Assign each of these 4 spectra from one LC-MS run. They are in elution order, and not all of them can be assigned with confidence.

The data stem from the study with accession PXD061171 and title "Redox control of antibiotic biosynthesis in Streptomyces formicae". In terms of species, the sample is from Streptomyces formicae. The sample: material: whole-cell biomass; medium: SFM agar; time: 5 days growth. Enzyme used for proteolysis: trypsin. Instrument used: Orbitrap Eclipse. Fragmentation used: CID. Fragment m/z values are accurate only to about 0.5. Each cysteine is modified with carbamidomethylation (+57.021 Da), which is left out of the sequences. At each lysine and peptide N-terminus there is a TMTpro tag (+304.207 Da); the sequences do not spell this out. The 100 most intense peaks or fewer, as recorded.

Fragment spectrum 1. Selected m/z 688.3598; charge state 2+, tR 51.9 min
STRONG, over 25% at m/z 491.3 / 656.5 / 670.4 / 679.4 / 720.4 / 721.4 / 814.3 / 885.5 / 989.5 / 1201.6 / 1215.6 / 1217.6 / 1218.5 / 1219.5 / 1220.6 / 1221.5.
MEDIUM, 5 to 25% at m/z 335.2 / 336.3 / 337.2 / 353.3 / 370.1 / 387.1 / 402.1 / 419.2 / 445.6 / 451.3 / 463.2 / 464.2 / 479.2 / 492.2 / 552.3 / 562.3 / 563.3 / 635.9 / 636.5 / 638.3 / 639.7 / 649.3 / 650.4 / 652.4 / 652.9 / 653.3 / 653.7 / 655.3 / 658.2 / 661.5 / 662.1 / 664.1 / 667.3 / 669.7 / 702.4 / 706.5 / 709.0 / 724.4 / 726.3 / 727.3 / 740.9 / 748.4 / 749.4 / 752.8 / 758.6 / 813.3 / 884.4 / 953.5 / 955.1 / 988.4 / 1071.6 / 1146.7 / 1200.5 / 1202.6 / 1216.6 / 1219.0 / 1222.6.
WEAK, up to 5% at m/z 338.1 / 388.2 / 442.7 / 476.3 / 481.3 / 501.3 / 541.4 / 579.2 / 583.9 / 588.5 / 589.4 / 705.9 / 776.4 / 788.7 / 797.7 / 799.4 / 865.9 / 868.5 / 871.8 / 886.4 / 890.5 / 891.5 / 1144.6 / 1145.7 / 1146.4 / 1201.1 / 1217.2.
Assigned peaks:
387.1: y(3) +PDR
501.3: y(4) +N
655.3: y(6) +PG
726.3: y(7) +A
813.3: y(8) +S
884.4: y(9) +A
442.7: y(9)++
491.3: b(1) +W
562.3: b(2) +A
649.3: b(3) +S
720.4: b(4) +A
988.4: b(7) +PGN
1200.5: b(9) +PD
370.1: y(3)-NH3
638.3: y(6)-NH3
702.4: b(4)-H2O
799.4: b(5)-H2O
463.2: a(1)
650.4: b(3) M+1
Ranking:
1) WASAPGNPDR with an M+1 precursor	85%
2) anything else	15%
Source protein: Uncharacterized protein (KY5_7891, A0A291QMH8)

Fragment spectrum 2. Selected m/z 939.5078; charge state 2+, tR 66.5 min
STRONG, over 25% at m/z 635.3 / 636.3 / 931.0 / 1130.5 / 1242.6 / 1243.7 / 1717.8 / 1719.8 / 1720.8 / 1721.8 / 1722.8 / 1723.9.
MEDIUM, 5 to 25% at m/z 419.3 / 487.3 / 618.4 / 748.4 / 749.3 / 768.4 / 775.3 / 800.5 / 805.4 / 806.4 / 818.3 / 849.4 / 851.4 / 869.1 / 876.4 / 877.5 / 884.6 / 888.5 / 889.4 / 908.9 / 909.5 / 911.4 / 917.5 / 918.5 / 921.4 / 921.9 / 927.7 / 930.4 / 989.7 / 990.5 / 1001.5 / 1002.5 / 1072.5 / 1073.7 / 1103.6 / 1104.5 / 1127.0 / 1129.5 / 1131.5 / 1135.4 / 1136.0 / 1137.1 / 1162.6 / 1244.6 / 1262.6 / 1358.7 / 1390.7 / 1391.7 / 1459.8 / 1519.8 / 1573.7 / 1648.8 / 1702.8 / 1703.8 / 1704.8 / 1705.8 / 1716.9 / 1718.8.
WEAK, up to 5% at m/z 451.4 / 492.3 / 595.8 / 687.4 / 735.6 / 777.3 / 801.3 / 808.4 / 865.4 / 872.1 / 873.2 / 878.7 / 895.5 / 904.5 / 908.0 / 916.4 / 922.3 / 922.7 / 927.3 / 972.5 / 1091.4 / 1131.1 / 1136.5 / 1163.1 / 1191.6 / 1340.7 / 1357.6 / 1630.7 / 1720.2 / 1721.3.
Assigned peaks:
487.3: y(4)
687.4: y(6) +AE
888.5: y(8) +NS
1001.5: y(9) +I
1072.5: y(10) +A
1129.5: y(11) +G
1242.6: y(12) +I
1357.6: y(13) +D
419.3: b(1) +N
635.3: b(3) +TD
748.4: b(4) +I
805.4: b(5) +G
876.4: b(6) +A
989.7: b(7) +I
1103.6: b(8) +N
1390.7: b(11) +SAE
1702.8: b(14) +QLA
1340.7: y(13)-NH3
618.4: b(3)-NH3
972.5: b(7)-NH3
1243.7: b(10)-H2O
1162.6: a(9)
931.0: precursor-NH3++
636.3: b(3) M+1
806.4: b(5) M+1
877.5: b(6) M+1
1104.5: b(8) M+1
Ranking:
1) NTDIGAINSAEQLAR with an M+1 precursor	55%
2) NTDIGAIN[+0.9840]SAEQLAR	40%
Source protein: Aldehyde dehydrogenase (KY5_5045c, A0A291QF28)

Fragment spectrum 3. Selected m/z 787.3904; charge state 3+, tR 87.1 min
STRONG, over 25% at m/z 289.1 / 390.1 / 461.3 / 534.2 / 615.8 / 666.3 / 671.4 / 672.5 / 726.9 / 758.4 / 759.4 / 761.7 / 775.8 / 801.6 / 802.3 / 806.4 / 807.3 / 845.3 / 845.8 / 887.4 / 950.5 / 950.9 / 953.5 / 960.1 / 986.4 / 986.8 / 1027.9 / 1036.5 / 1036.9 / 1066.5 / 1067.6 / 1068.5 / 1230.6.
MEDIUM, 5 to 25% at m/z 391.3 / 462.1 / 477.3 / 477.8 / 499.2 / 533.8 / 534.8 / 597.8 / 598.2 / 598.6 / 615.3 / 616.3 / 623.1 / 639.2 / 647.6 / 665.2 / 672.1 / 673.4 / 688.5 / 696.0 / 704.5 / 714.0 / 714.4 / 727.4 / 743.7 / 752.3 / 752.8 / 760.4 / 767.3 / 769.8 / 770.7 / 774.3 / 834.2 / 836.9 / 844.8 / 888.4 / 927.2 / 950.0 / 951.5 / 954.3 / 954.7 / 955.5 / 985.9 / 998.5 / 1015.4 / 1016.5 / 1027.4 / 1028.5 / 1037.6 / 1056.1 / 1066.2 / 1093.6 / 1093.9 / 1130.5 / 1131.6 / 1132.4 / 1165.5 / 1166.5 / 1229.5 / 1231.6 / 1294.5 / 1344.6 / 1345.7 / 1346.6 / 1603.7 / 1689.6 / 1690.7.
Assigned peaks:
289.1: y(3) +GGR
390.1: y(4) +T
461.3: y(5) +A
671.4: y(7) +PI
758.4: y(8) +S
887.4: y(9) +E
1015.4: y(10) +Q
1130.5: y(11) +D
647.6: y(12)++ +Y
806.4: b(4)
953.5: b(5) +F
1066.5: b(6) +L
1229.5: b(7) +Y
1344.6: b(8) +D
801.6: b(10)++ +QE
845.3: b(11)++ +S
950.5: b(13)++ +PI
985.9: b(14)++ +A
1036.5: b(15)++ +T
998.5: y(10)-NH3
462.1: y(5) M+1
888.4: y(9) M+1
954.3: b(5) M+1
1345.7: b(8) M+1
Ranking:
1) ADEWFLYDQESPIATGGR with an M+1 precursor	85%
2) ADEWFLYDQ[+0.9840]ESPIATGGR	10%
Source protein: Acyl-CoA thioesterase 2 (KY5_0530, A0A291Q216)

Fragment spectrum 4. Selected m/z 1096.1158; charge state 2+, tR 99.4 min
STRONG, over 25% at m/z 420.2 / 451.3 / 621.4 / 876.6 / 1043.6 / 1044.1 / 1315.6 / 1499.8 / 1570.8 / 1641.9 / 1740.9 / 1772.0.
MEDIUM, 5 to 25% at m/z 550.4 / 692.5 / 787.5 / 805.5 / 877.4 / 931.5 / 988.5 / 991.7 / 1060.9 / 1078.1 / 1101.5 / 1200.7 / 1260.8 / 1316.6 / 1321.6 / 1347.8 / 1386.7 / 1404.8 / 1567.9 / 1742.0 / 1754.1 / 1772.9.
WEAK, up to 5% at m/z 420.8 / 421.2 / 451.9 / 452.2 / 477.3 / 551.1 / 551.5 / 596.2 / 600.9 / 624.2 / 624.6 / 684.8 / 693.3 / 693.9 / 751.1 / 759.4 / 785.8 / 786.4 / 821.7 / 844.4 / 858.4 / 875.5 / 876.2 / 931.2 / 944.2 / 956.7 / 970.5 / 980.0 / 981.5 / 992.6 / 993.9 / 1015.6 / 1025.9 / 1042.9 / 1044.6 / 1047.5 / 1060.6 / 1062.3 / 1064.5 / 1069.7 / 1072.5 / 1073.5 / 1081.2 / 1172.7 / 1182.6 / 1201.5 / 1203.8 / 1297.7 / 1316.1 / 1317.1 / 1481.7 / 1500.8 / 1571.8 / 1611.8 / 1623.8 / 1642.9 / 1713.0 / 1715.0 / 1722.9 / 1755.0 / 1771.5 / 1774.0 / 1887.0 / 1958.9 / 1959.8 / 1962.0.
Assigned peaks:
451.3: y(1) +K
550.4: y(2) +V
621.4: y(3) +A
692.5: y(4) +A
805.5: y(5) +L
876.6: y(6) +A
991.7: y(7) +D
1203.8: y(9) +LV
1260.8: y(10) +G
1347.8: y(11) +S
1404.8: y(12) +G
1567.9: y(13) +Y
1715.0: y(14) +F
1772.0: y(15) +G
420.2: b(1) +N[+0.9840]
477.3: b(2) +G
624.2: b(3) +F
787.5: b(4) +Y
844.4: b(5) +G
931.5: b(6) +S
988.5: b(7) +G
1101.5: b(8) +L
1200.7: b(9) +V
1315.6: b(10) +D
1386.7: b(11) +A
1499.8: b(12) +L
1570.8: b(13) +A
1641.9: b(14) +A
1740.9: b(15) +V
1754.1: y(15)-H2O
1182.6: b(9)-H2O
1297.7: b(10)-H2O
1623.8: b(14)-H2O
1722.9: b(15)-H2O
759.4: a(4)
693.3: y(4) M+1
877.4: y(6) M+1
992.6: y(7) M+1
1201.5: b(9) M+1
1500.8: b(12) M+1
1571.8: b(13) M+1
1642.9: b(14) M+1
1742.0: b(15) M+1
1772.9: y(15) M+1
Ranking:
1) N[+0.9840]GFYGSGLVDALAAVK	99%
Error: -0.5 ppm; Source protein: Secreted subtilisin-like protease (KY5_1731, A0A291Q4X0)